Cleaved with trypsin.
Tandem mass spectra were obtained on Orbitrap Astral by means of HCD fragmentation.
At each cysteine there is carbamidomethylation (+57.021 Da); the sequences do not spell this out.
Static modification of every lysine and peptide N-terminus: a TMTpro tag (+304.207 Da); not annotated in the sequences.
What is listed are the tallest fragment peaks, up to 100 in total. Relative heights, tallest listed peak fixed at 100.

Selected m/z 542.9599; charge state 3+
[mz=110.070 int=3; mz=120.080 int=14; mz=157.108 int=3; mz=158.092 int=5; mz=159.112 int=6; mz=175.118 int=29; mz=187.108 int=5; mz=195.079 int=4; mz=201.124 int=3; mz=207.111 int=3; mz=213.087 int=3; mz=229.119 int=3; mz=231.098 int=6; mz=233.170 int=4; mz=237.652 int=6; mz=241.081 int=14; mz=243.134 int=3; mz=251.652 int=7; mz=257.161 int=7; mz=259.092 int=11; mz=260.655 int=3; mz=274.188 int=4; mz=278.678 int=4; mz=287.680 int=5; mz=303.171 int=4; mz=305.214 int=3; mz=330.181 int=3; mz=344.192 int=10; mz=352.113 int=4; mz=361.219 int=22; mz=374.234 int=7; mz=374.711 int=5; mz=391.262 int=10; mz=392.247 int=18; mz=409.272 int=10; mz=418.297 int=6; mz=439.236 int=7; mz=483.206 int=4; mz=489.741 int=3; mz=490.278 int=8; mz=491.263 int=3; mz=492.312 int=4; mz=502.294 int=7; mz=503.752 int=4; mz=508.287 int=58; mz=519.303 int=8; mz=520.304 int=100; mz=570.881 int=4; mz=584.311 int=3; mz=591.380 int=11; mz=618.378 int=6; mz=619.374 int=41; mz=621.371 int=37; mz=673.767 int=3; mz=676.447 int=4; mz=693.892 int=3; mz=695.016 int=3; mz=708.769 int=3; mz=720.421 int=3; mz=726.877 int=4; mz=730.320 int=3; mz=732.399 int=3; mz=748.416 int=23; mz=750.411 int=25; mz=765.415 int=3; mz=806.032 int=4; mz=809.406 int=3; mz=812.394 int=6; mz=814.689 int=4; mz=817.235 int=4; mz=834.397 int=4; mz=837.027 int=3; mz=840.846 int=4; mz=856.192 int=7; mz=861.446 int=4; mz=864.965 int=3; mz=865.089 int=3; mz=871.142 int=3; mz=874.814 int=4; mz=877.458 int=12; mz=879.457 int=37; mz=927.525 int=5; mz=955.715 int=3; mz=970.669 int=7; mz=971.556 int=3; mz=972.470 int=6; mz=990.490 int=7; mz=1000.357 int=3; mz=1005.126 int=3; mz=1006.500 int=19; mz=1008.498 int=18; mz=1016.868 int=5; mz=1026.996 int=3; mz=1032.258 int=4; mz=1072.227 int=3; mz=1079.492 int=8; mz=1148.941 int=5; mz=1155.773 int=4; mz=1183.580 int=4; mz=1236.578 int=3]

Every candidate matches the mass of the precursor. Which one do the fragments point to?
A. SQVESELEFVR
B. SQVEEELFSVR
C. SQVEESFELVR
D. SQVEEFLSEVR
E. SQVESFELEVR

Candidate B, SQVEEELFSVR. Looking at matched b and y ions, we get 8 for A, 14 for B, 10 for C, 10 for D and 8 for E.

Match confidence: 99%
Assigned peaks: 175.118 = y1, 274.188 = y2, 361.219 = y3, 508.287 = y4, 621.371 = y5, 750.411 = y6, 879.457 = y7, 1008.498 = y8, 392.247 = b1, 520.304 = b2, 619.374 = b3, 748.416 = b4, 877.458 = b5, 1006.500 = b6, 157.108 = y1-H2O, 158.092 = y1-NH3, 257.161 = y2-NH3, 344.192 = y3-NH3, 490.278 = y4-H2O, 491.263 = y4-NH3, 732.399 = y6-H2O, 861.446 = y7-H2O, 990.490 = y8-H2O, 502.294 = b2-H2O, 492.312 = a2, 591.380 = a3, 720.421 = a4, 159.112 = int SV-CO, 187.108 = int SV, 201.124 = int VE-CO, 229.119 = int VE, 231.098 = int EE-CO, 241.081 = int EE-H2O, 243.134 = int EL, 259.092 = int EE, 120.080 = immonium F, 305.214 = cleaved tag